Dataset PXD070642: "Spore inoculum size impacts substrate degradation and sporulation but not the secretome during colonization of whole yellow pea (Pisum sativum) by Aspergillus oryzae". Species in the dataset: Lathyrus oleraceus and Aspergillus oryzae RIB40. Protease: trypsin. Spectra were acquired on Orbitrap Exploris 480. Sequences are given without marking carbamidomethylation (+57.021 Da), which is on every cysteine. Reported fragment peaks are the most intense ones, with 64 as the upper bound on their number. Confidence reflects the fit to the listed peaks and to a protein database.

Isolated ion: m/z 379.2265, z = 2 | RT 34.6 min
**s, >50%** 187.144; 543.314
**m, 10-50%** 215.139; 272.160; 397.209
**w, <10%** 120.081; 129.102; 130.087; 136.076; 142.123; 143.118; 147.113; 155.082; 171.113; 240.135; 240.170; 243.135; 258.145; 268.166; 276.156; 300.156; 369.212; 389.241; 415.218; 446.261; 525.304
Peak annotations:
129.10,y(1)-H2O
130.09,y(1)-NH3
143.12,int. GL-CO
147.11,y(1)
155.08,int. PG
171.11,int. GL
187.14,a(2)
215.14,b(2)
243.14,int. LE
258.15,y(2)-H2O
268.17,int. IPG
272.16,y(5) 2+
276.16,y(2)
300.16,int. GLE
369.21,b(4)
389.24,y(3)
397.21,int. PGLE
446.26,y(4)
525.30,y(5)-H2O
543.31,y(5)
Peptide matches:
- TIPGLEK (0.99)
Share of listed intensity explained: 95%; Backbone bonds with an ion: 5 of 6; Measured neutral mass: 756.438 Da; Cleavage: one end was not made by the enzyme; Order not shown by the fragments: T1-I2